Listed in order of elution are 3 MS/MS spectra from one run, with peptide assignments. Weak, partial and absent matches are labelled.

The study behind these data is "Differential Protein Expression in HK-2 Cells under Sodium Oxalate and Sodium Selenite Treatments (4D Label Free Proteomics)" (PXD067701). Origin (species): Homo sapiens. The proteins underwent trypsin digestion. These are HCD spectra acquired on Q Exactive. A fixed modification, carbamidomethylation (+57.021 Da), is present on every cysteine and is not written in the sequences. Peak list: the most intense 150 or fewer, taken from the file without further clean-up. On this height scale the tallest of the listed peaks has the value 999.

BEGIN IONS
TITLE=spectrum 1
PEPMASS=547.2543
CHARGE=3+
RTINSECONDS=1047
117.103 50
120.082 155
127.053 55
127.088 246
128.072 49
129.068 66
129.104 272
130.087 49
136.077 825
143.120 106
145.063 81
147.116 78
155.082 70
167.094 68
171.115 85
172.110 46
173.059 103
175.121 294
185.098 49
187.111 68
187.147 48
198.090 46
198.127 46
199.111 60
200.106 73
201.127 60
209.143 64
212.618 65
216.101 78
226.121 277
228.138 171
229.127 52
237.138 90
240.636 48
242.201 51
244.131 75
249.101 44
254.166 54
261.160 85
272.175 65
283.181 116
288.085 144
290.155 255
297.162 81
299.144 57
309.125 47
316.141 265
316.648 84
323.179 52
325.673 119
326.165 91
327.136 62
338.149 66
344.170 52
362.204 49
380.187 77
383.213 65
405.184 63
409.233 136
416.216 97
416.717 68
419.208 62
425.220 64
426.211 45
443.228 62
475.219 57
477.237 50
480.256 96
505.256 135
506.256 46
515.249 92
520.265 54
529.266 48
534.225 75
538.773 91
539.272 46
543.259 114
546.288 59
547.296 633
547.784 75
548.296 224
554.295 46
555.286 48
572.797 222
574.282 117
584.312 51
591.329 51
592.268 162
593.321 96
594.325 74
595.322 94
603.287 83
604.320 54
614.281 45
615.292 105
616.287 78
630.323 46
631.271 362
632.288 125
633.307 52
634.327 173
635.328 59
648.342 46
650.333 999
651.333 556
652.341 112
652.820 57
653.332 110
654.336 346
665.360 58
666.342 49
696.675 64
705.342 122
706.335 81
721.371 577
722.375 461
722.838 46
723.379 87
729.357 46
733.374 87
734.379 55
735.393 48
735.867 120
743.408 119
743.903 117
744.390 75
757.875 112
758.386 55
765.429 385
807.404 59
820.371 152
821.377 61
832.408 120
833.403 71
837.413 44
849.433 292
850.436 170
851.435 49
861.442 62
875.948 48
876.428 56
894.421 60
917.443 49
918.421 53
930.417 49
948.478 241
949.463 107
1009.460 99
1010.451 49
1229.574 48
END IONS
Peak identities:
| m/z | ion |
|---|---|
| 175.12 | y1 +R |
| 534.23 | y4 +EDD |
| 631.27 | y5 +P |
| 316.14 | y5²⁺ |
| 254.17 | b2 +PR |
| 383.21 | b3 +E |
| 480.26 | b4 +P |
| 240.64 | b4²⁺ |
| 837.41 | b7 +LED |
| 419.21 | b7²⁺ |
| 894.42 | b8 +G |
| 1009.46 | b9 +D |
| 237.14 | b2-NH3 |
| 820.37 | b7-NH3 |
| 876.43 | b8-H2O |
| 821.38 | b7-NH3 13C |
Top hit: PREPLEDGDPEDDR
Probability correct: 60%
Alternatives: something else [40%]

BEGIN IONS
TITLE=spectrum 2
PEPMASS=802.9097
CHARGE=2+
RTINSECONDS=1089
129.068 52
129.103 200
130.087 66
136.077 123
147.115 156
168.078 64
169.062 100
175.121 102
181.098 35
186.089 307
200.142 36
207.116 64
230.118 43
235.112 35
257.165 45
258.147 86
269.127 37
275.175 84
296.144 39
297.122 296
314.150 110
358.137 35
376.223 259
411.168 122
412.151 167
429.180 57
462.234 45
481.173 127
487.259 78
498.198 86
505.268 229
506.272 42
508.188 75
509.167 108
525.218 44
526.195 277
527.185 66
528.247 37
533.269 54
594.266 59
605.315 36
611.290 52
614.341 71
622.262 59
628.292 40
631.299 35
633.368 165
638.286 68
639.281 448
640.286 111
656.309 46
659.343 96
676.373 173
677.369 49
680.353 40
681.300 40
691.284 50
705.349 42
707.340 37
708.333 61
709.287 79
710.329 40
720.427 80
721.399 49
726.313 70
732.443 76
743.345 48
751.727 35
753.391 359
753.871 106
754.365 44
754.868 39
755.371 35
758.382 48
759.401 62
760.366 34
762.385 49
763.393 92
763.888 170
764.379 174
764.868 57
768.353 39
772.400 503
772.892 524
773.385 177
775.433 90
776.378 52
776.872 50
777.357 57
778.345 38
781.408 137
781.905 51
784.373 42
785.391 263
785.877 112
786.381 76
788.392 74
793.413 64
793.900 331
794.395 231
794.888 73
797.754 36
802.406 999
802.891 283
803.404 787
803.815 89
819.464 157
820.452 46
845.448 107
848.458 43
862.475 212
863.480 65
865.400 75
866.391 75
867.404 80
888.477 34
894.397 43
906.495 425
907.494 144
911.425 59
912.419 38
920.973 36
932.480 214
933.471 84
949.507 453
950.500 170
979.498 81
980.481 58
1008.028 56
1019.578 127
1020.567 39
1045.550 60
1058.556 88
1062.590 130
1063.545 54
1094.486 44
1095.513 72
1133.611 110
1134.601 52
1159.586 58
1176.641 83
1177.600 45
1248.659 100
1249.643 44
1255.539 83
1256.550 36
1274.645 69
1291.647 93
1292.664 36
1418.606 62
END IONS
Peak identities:
| m/z | ion |
|---|---|
| 147.12 | y1 +K |
| 275.18 | y2 +Q |
| 376.22 | y3 +T |
| 505.27 | y4 +E |
| 676.37 | y5 +K(carb) |
| 775.43 | y6 +V |
| 862.48 | y7 +S |
| 949.51 | y8 +S |
| 1062.59 | y9 +L |
| 1176.64 | y10 +N |
| 1291.65 | y11 +D |
| 186.09 | b2 +QG |
| 314.15 | b3 +Q |
| 429.18 | b4 +D |
| 656.31 | b6 +NL |
| 743.35 | b7 +S |
| 129.10 | y1-H2O |
| 130.09 | y1-NH3 |
| 257.17 | y2-H2O |
| 258.15 | y2-NH3 |
| 487.26 | y4-H2O |
| 659.34 | y5-NH3 |
| 845.45 | y7-NH3 |
| 932.48 | y8-NH3 |
| 1045.55 | y9-NH3 |
| 1274.65 | y11-NH3 |
| 168.08 | b2-H2O |
| 169.06 | b2-NH3 |
| 296.14 | b3-H2O |
| 297.12 | b3-NH3 |
| 411.17 | b4-H2O |
| 412.15 | b4-NH3 |
| 525.22 | b5-H2O |
| 526.20 | b5-NH3 |
| 639.28 | b6-NH3 |
| 726.31 | b7-NH3 |
| 911.43 | b9-H2O |
| 793.90 | prec-H2O²⁺ |
| 230.12 | int(TQ) |
| 506.27 | y4 13C |
| 640.29 | b6-NH3 13C |
| 794.40 | prec-H2O²⁺ 13C |
| 863.48 | y7 13C |
Top hit: QGQDNLSSVK(carb)ETQK
Probability correct: 90%
Alternatives: none found
PTMs: carbamylation on K10; Molecular formula: C64H109N21O27; Protein: Endoplasmic reticulum resident protein 29 (ERP29, P30040)

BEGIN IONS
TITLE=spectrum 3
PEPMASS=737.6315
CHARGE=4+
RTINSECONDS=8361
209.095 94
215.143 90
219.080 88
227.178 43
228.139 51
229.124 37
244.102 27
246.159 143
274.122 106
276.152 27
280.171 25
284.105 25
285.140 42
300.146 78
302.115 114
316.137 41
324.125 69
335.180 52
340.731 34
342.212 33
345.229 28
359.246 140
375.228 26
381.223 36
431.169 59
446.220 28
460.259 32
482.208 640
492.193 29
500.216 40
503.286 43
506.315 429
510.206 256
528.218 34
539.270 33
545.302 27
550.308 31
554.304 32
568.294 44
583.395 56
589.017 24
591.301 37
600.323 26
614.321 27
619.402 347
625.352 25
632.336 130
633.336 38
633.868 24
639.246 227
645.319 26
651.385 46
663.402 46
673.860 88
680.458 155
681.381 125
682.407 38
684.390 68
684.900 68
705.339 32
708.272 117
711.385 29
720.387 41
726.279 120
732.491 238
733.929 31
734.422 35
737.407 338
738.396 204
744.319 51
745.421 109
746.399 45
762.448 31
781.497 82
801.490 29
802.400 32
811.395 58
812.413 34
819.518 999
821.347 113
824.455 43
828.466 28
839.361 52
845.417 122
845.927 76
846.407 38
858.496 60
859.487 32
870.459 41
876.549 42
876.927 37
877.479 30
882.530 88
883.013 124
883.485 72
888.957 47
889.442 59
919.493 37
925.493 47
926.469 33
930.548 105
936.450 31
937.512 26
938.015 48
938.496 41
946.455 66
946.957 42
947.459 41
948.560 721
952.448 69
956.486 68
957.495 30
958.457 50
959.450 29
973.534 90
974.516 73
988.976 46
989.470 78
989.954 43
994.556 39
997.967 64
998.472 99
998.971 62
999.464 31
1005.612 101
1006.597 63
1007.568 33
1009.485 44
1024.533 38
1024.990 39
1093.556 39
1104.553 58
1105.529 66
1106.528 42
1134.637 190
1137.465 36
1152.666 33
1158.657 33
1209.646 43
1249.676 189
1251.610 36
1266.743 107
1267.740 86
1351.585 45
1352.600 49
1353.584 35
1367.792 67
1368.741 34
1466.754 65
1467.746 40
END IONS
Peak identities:
| m/z | ion |
|---|---|
| 956.49 | y7 |
| 1093.56 | y8 +H |
| 845.42 | y14²⁺ |
| 946.46 | y16²⁺ +DS |
| 285.14 | b2 +HF |
| 568.29 | b5 +PSV |
| 681.38 | b6 +I |
| 938.50 | b9-H2O |
| 946.96 | y16²⁺ 13C |
| 947.46 | y16²⁺ 13C2 |
| 957.50 | y7 13C |
Top hit: HFPSVIFAGVDSPGDVLDHTYQELFR at M+1
Probability correct: 25%
Alternatives: KPALGFYDTSEENYQALDADFRKLR [10%]; something else [65%]